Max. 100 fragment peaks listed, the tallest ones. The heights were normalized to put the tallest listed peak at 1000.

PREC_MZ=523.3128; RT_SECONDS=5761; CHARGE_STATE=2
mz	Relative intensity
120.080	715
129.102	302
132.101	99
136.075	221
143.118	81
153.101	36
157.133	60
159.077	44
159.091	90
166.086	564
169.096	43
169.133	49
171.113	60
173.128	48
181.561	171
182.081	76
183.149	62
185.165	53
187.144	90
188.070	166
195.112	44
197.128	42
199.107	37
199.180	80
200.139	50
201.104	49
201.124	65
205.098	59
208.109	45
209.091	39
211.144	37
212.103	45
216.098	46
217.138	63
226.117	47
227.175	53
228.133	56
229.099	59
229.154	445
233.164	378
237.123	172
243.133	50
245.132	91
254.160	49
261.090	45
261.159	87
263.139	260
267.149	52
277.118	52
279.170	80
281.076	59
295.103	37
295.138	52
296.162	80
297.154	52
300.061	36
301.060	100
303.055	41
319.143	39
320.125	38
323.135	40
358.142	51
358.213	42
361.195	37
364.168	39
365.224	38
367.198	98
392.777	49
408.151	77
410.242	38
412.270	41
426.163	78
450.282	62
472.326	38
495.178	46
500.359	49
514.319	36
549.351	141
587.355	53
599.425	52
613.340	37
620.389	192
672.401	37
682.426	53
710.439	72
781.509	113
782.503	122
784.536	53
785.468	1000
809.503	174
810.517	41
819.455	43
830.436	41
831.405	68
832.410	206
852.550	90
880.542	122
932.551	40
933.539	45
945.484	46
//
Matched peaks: 166.086 is y1+, 237.123 is y2+, 785.468 is y7+, 932.551 is y8+, 261.159 is b2+, 358.213 is b3+, 514.319 is b4+, 710.439 is b6+, 809.503 is b7+, 880.542 is b8+, 233.164 is a2+, 781.509 is a7+, 852.550 is a8+, 450.282 is PRPV internal, 549.351 is PRPVV internal, 620.389 is PRPVVA internal, 120.080 is imm F
Peptide: LFPRPVVAF
Estimated confidence: almost certain
Modified residues: none; Theoretical neutral mass: 1044.6120 Da; Error: -0.9 ppm; Backbone bonds with an ion: 7 of 8; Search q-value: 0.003; Source protein: MAP kinase-activating death domain protein (MADD, Q8WXG6); Organism: Homo sapiens; Neutral mass: 1044.611 Da; Order not fixed by the main ion series: P5-V6

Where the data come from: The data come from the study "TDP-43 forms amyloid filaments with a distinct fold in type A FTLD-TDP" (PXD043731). This sample is of Homo sapiens origin. Protein digestion was performed with chymotrypsin. Measured on Orbitrap Eclipse (HCD).